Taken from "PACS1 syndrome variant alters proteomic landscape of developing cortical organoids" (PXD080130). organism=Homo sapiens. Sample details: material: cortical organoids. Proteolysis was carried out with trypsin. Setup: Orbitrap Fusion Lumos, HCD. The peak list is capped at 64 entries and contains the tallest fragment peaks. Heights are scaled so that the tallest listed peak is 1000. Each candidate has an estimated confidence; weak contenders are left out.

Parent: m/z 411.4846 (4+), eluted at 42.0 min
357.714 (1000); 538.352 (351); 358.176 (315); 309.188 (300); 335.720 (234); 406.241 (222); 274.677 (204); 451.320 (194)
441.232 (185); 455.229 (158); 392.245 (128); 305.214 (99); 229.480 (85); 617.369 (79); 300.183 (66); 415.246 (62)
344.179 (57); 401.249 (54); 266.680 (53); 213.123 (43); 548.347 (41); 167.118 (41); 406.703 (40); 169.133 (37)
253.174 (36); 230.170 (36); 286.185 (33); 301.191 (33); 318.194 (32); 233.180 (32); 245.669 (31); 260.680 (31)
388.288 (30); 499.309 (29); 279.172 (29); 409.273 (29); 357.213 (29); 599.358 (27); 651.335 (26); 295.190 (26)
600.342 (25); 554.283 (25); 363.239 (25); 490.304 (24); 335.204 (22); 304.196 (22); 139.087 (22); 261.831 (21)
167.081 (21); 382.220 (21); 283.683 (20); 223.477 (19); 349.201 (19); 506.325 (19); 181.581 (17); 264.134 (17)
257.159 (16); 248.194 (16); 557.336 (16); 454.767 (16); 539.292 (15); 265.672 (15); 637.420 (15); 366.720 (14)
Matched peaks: 357.714 b4-H3PO4^2, 538.352 y2, 358.176 b3^2, 309.188 b3-H3PO4^2, 406.241 b5-H3PO4^2, 274.677 b2^2, 451.320 y1, 455.229 b5^2, 392.245 b1, 305.214 whole tag, 617.369 b3-H3PO4, 548.347 b2, 406.703 b4^2, 454.767 b6-H3PO4^2, 539.292 y7-H2O^2, 265.672 b2-H2O^2, 637.420 y3
Ranked matches: {"[TMTpro]-SRS[Phospho]PPPVSK[TMTpro]": 0.99}
PTMs: a TMTpro tag on the N-terminus, phosphorylation on S3 and a TMTpro tag on K9 | Error: -0.5 ppm | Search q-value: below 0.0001 | Source protein: Serine/arginine-rich splicing factor 2 (SRSF2, Q01130) | Location: 189-197 | Protein's organism: Homo sapiens